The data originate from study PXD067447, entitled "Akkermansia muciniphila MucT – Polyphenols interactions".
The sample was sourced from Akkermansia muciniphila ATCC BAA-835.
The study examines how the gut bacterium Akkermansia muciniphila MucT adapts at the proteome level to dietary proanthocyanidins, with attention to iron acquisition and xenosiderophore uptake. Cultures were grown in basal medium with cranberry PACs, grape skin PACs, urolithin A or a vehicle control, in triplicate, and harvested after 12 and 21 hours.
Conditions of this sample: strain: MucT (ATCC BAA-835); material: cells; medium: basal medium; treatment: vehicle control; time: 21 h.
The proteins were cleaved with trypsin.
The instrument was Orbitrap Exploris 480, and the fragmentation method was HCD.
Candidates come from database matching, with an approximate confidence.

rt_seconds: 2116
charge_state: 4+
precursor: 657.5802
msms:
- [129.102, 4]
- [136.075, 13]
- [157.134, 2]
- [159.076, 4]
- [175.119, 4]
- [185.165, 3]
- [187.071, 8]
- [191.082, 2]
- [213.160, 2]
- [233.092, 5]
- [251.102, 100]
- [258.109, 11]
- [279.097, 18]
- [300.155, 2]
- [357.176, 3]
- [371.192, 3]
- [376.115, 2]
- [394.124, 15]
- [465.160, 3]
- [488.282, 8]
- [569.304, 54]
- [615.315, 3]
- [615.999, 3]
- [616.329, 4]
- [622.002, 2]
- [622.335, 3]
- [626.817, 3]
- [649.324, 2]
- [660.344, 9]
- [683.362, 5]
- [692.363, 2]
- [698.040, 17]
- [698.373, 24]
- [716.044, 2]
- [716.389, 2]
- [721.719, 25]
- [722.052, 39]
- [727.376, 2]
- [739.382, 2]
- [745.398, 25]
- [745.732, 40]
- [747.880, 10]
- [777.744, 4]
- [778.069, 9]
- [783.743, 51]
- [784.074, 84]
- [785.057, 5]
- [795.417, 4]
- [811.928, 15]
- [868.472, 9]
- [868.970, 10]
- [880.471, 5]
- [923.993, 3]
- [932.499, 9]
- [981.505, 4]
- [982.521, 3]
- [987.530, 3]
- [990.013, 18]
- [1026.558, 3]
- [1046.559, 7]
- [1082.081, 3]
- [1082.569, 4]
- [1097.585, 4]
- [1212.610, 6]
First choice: DYDAALDQLKELDSRYKDEIAR
Confidence: 99%
PTMs: none | Chemical formula: C113H179N31O41 | Monoisotopic mass: 2626.2875 Da | Bond coverage: 14 of 21 | Protein match: Capsular exopolysaccharide family (Amuc_1413, B2UKW3) | Organism: Akkermansia muciniphila | Neutral mass: 2626.292 Da | Order not shown by the fragments: D1-Y2, S14-D18, E19-A21
Identified fragments: 136.075 -> Imm-Y, 159.076 -> internal DA-CO, 175.119 -> y1+, 187.071 -> internal DA, 251.102 -> a2+, 258.109 -> internal DAA, 279.097 -> b2+, 300.155 -> internal ALD, 357.176 -> internal LDQ, 371.192 -> internal DAAL, 376.115 -> b3-H2O+, 394.124 -> b3+, 465.160 -> b4+, 488.282 -> y4+, 569.304 -> y9++, 622.002 -> y15+++, 622.335 -> y15+++ iso1, 626.817 -> y10++, 660.344 -> y16+++, 683.362 -> y11++, 698.040 -> y17+++, 698.373 -> y17+++ iso1, 721.719 -> y18+++, 722.052 -> y18+++ iso1, 745.398 -> y19+++, 745.732 -> y19+++ iso1, 747.880 -> y12++, 783.743 -> y20+++, 784.074 -> y20+++ iso1, 811.928 -> y13++, 868.472 -> y14++, 868.970 -> y14++ iso1, 923.993 -> y15-NH3++, 932.499 -> y15++, 981.505 -> y16-NH3++, 990.013 -> y16++, 1046.559 -> y17++, 1082.081 -> y18++